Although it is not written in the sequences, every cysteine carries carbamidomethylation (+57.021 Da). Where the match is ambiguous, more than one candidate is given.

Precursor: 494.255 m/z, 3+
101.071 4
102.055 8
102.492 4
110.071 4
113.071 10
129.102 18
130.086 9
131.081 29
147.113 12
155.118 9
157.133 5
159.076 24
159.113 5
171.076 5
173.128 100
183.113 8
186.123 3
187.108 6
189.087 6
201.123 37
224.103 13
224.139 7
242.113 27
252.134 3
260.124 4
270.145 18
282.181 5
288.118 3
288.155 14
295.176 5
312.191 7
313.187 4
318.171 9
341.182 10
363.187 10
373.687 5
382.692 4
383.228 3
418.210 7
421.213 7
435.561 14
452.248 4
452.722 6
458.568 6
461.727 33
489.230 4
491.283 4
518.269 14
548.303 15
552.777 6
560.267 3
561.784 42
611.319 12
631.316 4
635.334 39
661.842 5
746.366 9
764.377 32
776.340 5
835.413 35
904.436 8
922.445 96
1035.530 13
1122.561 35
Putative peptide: ASTVSLSAESGKSEK [0.99]
PTMs: none
Matched intensity: 86%
Bond coverage: 12 of 14
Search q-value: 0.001
Source protein: NADH dehydrogenase [ubiquinone] flavoprotein 3, mitochondrial (NDUFV3, P56181)
Species: Homo sapiens
Residues the ladder does not order: A1-S2, S13-E14
Fragment assignments: 173.13: internal-TV-CO, 922.45: y9, 561.78: y11²⁺, 635.33: y6, 201.12: internal-TV, 835.41: y8, 1122.56: y11, 461.73: y9²⁺, 764.38: y7, 131.08: a2, 242.11: b3-H2O, 159.08: b2, 129.10: y1-H2O, 270.15: internal-STV-H2O, 548.30: y5, 288.16: internal-STV, 518.27: y10²⁺, 1035.53: y10, 147.11: y1, 611.32: y12²⁺, 363.19: y3, 341.18: b4-H2O, 130.09: y1-NH3, 746.37: y7-H2O, 318.17: y6²⁺, 183.11: internal-TV-H2O, 904.44: y9-H2O, 102.06: immonium E, 418.21: y8²⁺, 552.78: y11-H2O²⁺, 187.11: internal-VS, 452.72: y9-H2O²⁺, 189.09: internal-ST, 171.08: internal-ST-H2O, 661.84: y13²⁺, 159.11: internal-VS-CO, 373.69: y7-H2O²⁺, 491.28: y4, 260.12: b3, 382.69: y7²⁺, 186.12: internal-GK, 288.12: internal-SAE

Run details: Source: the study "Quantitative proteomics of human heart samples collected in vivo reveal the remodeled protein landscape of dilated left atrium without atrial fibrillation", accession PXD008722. Source organism: Homo sapiens. Sample conditions: material: right atrium biopsy; clinical group: mitral valve regurgitation; fraction: 3. The digesting enzyme was trypsin. Setup: Q Exactive, HCD.